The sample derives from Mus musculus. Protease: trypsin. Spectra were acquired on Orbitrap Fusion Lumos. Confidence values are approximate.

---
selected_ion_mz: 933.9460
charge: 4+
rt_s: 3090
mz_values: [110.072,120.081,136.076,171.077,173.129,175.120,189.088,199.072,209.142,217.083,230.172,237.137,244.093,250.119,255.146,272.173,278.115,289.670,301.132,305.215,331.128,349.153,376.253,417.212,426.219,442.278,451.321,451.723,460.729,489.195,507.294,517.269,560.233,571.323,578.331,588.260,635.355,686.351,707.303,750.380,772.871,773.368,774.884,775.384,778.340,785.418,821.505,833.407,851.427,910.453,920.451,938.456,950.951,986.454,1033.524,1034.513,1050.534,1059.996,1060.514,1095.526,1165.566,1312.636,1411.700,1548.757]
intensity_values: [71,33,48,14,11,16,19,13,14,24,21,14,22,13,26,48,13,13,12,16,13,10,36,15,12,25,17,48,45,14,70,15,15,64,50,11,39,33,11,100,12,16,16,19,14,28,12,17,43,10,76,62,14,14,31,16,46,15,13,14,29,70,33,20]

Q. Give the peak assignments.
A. 110.072 is imm(H), 120.081 is imm(F), 136.076 is imm(Y), 171.077 is int(TS-H2O), 175.120 is y1, 189.088 is int(TS), 199.072 is int(DT-H2O), 209.142 is int(HV-CO), 217.083 is int(DT), 237.137 is int(HV), 244.093 is int(EN), 250.119 is int(NY-CO), 255.146 is y2-NH3, 272.173 is y2, 278.115 is int(NY), 301.132 is int(YH), 305.215 is cleaved tag, 331.128 is int(SEN), 349.153 is int(NYA), 376.253 is b1, 442.278 is y4, 489.195 is int(GMYH), 507.294 is b2, 571.323 is y5, 578.331 is b3, 635.355 is b4, 686.351 is y6, 750.380 is b5, 774.884 is y13^2+, 775.384 is y13^2+ isotope, 785.418 is y7, 851.427 is b6, 920.451 is b7-H2O, 938.456 is b7, 1033.524 is b8-H2O, 1050.534 is y9, 1165.566 is y10, 1312.636 is y11, 1411.700 is y12, 1548.757 is y13

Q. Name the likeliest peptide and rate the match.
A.
- (+304.21)-AMAGDTSLSENYAFAGMYHVFDQHVDEAVPR (prob. 99%)

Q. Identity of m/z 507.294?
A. m/z 507.294 is labelled b2, which refers to the first 2 residues (AM), charge 1+.

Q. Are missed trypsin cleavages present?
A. No missed cleavages.

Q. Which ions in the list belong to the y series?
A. y1, y2, y4, y5, y6, y7, y9, y10, y11, y12 and y13.